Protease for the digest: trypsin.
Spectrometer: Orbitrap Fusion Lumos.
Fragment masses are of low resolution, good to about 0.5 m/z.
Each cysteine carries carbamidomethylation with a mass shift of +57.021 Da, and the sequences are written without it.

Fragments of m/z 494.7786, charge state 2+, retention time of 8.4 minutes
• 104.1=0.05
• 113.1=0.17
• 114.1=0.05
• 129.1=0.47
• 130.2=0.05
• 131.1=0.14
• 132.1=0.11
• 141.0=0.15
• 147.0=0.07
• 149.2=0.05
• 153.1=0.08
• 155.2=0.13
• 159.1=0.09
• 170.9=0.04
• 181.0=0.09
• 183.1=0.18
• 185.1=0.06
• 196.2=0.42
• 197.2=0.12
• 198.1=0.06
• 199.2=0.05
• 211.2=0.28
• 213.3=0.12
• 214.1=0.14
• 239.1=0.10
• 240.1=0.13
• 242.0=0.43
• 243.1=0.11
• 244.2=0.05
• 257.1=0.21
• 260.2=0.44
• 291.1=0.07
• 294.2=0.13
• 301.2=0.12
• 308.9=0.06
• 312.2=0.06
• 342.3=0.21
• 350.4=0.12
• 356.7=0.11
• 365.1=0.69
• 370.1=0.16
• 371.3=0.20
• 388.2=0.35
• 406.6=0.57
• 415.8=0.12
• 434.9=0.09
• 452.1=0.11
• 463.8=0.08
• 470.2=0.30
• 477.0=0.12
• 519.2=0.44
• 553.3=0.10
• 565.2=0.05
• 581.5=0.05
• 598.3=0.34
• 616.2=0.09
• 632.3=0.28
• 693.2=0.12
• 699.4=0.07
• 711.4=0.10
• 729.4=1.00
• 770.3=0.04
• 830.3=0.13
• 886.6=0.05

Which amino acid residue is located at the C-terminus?
Leucine or isoleucine (L/I)

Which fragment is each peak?
388.2 y3 +QKI
519.2 y4 +M
632.3 y5 +L
729.4 y6 +P
365.1 y6++
830.3 y7 +T
415.8 y7++
159.1 b2 +GT
470.2 b5 +TPL
370.1 y3-H2O
371.3 y3-NH3
141.0 b2-H2O
452.1 b5-H2O
131.1 a2
242.0 b3-H2O or y2-H2O
260.2 y2 or b3
711.4 b7-H2O or y6-H2O
104.1 imm(M)

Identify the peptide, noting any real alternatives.
GTTPLMQKI (99%)

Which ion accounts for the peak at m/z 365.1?
The peak at m/z 365.1 is assigned to y6++, which represents the last 6 residues (PLMQKI), charge 2+.

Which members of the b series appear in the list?
b2 and b5.

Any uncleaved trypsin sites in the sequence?
Uncut after K8; total 1.

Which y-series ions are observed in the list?
y3, y4, y5, y6 and y7.